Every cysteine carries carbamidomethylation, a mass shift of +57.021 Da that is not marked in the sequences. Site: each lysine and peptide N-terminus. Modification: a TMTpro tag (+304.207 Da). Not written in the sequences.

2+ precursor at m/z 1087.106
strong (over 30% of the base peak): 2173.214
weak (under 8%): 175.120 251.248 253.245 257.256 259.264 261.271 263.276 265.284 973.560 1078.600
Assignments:
- p+, 2173.214
- y1+, 175.120
- b6+, 973.560
- p-NH3++, 1078.600
Possible sequences:
1. ANQELIPIEDFITPLR (0.60)

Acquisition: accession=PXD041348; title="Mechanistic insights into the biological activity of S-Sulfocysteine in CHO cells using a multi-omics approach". In terms of species, the sample is from Cricetulus griseus. The study examines how S-sulfocysteine, a cysteine derivative used in feeds, is taken up and metabolized by antibody-producing CHO-K1 GS cells during a fed-batch process. Cells fed cysteine or S-sulfocysteine were sampled over culture days for metabolomics and TMT-based proteomics. These runs are high-pH fractions of one TMT-multiplexed day-10 proteome sample. The sample: run type: fraction series; strain: CHO-K1 GS; material: cells; extract: tryptic peptides, high pH reversed-phase fraction; fraction: fraction 3. Proteins were proteolysed with trypsin. Measured on timsTOF Pro.